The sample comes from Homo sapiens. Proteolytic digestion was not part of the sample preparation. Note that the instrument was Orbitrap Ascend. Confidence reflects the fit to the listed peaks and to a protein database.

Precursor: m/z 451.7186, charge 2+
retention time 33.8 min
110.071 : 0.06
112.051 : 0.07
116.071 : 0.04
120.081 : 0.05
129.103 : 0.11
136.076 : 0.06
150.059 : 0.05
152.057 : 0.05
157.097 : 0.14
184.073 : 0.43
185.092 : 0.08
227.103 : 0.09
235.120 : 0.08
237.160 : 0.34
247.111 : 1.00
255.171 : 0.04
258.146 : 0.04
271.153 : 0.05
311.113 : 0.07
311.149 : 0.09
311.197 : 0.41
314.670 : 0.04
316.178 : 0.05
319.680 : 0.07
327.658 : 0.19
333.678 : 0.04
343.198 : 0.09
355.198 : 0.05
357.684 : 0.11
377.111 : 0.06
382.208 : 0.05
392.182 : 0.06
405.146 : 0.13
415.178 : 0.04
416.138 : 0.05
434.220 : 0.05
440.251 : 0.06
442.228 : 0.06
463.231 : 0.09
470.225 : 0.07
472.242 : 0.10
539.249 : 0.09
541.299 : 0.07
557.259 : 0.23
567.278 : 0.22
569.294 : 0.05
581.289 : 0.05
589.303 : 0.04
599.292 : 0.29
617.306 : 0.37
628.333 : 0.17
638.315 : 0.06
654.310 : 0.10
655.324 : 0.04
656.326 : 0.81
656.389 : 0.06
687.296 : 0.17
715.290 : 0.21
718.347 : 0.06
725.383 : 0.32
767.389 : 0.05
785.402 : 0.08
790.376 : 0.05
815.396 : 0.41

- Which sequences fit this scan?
  SPEKDVPM, probability 0.99

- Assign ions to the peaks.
  m/z 150.059: y1
m/z 157.097: a2
m/z 185.092: b2
m/z 247.111: y2
m/z 343.198: int. KDV
m/z 355.198: int. PEK
m/z 440.251: int. KDVP
m/z 442.228: b4
m/z 470.225: int. PEKD
m/z 472.242: int. EKDV
m/z 539.249: b5-18
m/z 557.259: b5
m/z 569.294: int. PEKDV
m/z 589.303: y5
m/z 628.333: a6
m/z 638.315: b6-18
m/z 656.326: b6
m/z 718.347: y6
m/z 815.396: y7

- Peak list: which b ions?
  b2, b4, b5 and b6.

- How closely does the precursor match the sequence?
  The calculated m/z is 451.7180, so the error is +1.2 ppm.

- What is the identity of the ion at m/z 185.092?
  That's b2 at m/z 185.092, in other words the first 2 residues (SP), charge 1+.

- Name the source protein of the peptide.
  AP-3 complex subunit delta-1 (AP3D1, O14617), residues 829 to 836.